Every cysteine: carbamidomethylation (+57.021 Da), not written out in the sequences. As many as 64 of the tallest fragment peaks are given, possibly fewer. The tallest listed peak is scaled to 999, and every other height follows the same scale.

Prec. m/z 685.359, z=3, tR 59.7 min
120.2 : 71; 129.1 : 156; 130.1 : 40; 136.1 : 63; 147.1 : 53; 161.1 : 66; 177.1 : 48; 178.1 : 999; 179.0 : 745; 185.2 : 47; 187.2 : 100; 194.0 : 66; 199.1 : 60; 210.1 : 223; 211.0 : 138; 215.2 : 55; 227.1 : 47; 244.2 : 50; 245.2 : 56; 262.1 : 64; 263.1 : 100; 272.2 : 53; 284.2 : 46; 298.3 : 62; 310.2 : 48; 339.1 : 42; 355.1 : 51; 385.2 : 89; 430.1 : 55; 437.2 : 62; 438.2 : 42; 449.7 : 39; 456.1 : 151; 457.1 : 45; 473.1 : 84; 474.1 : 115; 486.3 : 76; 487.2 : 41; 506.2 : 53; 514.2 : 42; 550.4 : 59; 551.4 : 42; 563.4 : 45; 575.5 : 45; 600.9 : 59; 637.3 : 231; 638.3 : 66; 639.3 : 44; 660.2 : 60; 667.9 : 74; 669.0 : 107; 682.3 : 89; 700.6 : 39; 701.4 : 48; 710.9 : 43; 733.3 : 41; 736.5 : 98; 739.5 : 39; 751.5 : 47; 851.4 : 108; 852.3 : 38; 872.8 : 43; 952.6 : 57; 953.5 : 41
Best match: STTITLTPSAETDVSLVYR
Chance of being right: 0.90
Modified residues: none; Chemical formula: C89H148N22O33; Monoisotopic mass: 2053.0579 Da; Explained intensity: 21%; Bond coverage: 7 of 18; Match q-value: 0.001; Taxon: Homo sapiens; Order taken from the database: S1-T7, P8-E11, V17-R19
Explained peaks: 437.2 y3; 550.4 y4; 637.3 y5; 736.5 y6; 851.4 y7; 952.6 y8; 669.0 y12++; 272.2 b3-H2O; 385.2 b4-H2O; 486.3 b5-H2O; 161.1 a2; 262.1 a3; 136.1 immonium Y; 638.3 y5 M+1; 852.3 y7 M+1; 953.5 y8 M+1

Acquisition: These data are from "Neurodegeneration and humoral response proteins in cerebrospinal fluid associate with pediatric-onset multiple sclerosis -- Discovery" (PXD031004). The sample was sourced from Homo sapiens. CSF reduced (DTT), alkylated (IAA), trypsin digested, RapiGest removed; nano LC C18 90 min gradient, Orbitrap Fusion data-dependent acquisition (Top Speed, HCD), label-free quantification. Sample conditions: material: cerebrospinal fluid; time: first demyelinating attack. Digestion was done with trypsin. Spectrometer: Orbitrap Fusion. Expect fragment mass errors of up to 0.5 m/z.